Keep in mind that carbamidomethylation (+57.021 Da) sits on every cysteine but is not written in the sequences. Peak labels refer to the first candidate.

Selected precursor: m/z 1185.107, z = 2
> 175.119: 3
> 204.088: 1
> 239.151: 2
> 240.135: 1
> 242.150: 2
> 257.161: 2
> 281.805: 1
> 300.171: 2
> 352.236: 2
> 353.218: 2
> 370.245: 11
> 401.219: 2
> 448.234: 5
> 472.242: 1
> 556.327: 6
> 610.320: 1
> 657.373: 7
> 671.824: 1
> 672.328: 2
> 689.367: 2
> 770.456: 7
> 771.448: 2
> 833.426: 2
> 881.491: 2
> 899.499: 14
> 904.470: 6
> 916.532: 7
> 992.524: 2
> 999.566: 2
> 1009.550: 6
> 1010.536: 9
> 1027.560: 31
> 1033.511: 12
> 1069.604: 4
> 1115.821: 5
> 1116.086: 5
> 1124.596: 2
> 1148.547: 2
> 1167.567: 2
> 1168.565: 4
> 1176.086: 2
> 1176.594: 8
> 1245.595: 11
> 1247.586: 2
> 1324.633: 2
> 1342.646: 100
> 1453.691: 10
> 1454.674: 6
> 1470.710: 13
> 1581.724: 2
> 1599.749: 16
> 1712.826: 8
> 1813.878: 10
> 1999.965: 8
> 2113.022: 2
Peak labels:
175.12 y1 +R
448.23 y3 +CL
689.37 y6 +AAV
833.43 y8 +GS
904.47 y9 +A
1033.51 y10 +E
1148.55 y11 +D
1245.60 y12 +P
1342.65 y13 +P
671.82 y13++
1470.71 y14 +Q
1599.75 y15 +E
1712.83 y16 +L
1813.88 y17 +T
1999.97 y18 +W
2113.02 y19 +I
257.16 b2 +KQ
370.25 b3 +I
556.33 b4 +W
657.37 b5 +T
770.46 b6 +L
899.50 b7 +E
1027.56 b8 +Q
1124.60 b9 +P
1324.63 y13-H2O
1453.69 y14-NH3
1581.72 y15-H2O
239.15 b2-H2O
240.14 b2-NH3
352.24 b3-H2O
353.22 b3-NH3
881.49 b7-H2O
1009.55 b8-H2O
1010.54 b8-NH3
999.57 a8
1176.09 parent-H2O++
1176.59 parent-NH3++
242.15 int. QI
300.17 int. IW
401.22 int. IWT
472.24 int. TLEQ
672.33 y13++ isotope
Likeliest peptide: KQIWTLEQPPDEAGSAAVCLR
Match probability: 99%
Molecular formula: C103H165N29O33S
Matched intensity: 89%
Bond coverage: 15 of 20
Order not shown by the fragments: K1-Q2, G14-S15, A16-V18, C19-L20

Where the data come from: Species listed for the study: Homo sapiens and Mus musculus. Recorded for this sample: strain: hiPSC-derived induced neurons; material: induced neurons; time: 3 weeks; extract: postsynaptic density fraction. The proteins had been digested by trypsin. Instrument: Q Exactive; fragmentation: HCD.